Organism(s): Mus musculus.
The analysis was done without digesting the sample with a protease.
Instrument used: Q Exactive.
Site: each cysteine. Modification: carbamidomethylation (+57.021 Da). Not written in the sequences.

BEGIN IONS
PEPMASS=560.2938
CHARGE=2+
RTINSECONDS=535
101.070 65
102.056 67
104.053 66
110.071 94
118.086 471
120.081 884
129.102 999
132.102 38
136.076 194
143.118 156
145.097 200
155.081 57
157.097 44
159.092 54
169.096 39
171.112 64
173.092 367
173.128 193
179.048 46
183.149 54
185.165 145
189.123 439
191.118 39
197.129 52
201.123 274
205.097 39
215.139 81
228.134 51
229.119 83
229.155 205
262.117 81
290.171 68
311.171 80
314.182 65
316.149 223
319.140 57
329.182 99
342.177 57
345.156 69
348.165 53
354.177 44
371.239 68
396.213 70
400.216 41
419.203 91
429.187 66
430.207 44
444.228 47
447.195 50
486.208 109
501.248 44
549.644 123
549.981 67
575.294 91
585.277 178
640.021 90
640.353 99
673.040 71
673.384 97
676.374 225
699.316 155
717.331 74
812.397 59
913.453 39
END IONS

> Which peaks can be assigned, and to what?
y1 = 118.09, imm. F = 120.08, y2-H2O = 171.11, y2 = 189.12, AGV internal = 228.13, b3 = 262.12, y3 = 290.17, b4 = 319.14, GGIT internal = 329.18, a6 = 419.20, b6-H2O = 429.19, b6 = 447.20, b7-H2O = 486.21, b8-H2O = 585.28, y8 = 673.38, b10-H2O = 699.32, b10 = 717.33, b11-H2O = 812.40, b12-H2O = 913.45

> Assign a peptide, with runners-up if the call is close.
GGFGGAGVGGITAV (0.99)